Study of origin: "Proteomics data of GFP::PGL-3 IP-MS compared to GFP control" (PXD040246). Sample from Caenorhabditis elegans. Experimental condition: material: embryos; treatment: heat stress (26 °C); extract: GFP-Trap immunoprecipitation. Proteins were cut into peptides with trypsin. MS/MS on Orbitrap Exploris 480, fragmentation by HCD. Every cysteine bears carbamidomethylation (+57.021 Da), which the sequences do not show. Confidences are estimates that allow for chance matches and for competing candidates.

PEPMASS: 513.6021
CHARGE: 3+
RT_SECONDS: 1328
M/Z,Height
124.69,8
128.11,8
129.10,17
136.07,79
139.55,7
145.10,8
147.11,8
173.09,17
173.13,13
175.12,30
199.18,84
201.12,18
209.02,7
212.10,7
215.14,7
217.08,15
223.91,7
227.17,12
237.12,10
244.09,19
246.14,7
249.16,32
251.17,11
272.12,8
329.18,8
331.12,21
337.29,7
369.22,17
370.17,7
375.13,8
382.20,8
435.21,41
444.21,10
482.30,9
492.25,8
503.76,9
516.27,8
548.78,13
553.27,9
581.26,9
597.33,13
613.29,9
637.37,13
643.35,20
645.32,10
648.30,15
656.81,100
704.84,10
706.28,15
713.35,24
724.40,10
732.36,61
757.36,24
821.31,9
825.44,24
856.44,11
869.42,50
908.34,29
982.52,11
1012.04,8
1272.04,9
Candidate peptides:
1) IISENLHSNENLR | very high
Mods: none
Chemical formula: C64H107N21O23
Mass error: -0.3 ppm
Backbone bonds with an ion: 8 of 12
Species: Caenorhabditis elegans
Ions assigned:
175.12 y1
645.32 y5
732.36 y6
869.42 y7
435.21 y7++
548.78 y9++
613.29 y10++
656.81 y11++
713.35 y12++
227.17 b2
648.30 y11-NH3++
704.84 y12-NH3++
199.18 a2
173.13 int IS-CO
201.12 int IS
217.08 int SE
244.09 int EN
331.12 int SEN
444.21 int ISEN